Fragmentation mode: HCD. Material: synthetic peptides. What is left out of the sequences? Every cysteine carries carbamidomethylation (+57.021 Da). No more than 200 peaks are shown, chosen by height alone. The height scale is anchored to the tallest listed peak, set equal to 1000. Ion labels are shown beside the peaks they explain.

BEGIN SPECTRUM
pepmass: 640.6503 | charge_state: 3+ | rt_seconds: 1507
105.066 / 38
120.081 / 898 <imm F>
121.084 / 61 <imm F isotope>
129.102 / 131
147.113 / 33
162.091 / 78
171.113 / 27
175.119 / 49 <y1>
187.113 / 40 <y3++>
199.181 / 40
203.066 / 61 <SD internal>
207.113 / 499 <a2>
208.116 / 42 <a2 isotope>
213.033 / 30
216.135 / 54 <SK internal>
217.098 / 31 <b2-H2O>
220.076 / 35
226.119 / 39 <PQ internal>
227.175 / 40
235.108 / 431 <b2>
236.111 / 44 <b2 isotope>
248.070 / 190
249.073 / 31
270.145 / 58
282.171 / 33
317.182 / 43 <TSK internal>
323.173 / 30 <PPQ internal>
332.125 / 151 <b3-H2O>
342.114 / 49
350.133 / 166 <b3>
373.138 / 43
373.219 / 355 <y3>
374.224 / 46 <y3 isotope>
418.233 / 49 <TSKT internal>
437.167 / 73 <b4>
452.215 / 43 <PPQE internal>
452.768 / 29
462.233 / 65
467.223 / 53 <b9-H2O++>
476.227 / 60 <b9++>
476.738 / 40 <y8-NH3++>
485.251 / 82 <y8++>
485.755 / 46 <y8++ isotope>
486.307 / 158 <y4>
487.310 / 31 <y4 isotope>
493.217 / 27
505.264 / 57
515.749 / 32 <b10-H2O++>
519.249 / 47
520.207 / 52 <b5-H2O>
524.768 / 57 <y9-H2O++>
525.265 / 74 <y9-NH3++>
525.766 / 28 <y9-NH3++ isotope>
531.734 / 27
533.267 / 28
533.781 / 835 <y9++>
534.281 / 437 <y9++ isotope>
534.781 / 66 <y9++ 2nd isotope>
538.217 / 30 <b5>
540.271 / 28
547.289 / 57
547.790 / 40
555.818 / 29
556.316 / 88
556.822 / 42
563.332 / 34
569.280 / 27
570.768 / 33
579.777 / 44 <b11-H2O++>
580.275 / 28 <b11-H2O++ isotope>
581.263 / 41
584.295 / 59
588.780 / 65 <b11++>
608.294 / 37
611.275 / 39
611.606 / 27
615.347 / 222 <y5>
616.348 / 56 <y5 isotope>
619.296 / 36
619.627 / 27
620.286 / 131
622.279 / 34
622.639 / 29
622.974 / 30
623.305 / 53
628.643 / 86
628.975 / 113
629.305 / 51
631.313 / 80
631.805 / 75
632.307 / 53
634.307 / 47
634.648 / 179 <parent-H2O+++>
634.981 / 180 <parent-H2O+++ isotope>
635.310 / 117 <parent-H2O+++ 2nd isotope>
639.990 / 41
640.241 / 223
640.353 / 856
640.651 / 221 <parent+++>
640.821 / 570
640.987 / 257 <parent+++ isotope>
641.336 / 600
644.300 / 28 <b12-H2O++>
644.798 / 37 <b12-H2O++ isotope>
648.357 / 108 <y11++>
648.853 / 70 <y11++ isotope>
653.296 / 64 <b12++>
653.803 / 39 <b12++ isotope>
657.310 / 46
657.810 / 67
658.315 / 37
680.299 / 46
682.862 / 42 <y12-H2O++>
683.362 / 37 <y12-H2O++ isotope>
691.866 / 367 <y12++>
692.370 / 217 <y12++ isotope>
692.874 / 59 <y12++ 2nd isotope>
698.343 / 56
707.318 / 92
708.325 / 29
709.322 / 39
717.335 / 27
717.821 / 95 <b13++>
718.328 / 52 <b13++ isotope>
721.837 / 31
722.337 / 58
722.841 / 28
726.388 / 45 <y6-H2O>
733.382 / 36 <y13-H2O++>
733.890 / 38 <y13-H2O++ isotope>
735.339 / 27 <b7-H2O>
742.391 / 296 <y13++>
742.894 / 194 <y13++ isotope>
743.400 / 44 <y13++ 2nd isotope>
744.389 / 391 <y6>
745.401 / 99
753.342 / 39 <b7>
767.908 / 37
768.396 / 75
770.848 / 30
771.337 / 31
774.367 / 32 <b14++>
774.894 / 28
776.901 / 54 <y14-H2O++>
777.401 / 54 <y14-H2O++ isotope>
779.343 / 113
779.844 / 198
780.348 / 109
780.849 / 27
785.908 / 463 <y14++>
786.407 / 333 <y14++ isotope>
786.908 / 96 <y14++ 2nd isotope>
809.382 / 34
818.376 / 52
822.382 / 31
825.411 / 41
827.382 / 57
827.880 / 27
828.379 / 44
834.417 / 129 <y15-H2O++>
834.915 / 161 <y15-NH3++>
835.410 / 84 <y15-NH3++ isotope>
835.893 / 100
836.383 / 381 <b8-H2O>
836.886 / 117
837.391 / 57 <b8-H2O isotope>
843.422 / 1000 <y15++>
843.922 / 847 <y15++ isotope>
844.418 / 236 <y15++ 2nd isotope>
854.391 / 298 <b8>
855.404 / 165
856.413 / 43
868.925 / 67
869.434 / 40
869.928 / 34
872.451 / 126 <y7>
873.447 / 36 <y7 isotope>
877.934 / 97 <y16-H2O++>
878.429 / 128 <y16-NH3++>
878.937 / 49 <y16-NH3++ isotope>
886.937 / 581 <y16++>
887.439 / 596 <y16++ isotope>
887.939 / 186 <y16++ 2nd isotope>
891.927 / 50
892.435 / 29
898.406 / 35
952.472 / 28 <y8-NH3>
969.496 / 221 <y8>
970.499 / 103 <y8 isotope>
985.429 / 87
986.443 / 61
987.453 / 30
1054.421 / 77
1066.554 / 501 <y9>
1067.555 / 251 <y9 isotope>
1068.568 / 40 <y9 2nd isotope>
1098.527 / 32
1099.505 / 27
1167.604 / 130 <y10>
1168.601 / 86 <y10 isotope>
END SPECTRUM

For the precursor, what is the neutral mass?
Mass (neutral) 1918.929 Da, computed as (m/z − 1.00728) × 3.

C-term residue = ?
R = arginine.

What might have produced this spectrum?
FSDSTSKTPPQEELPTR
Match probability: 99%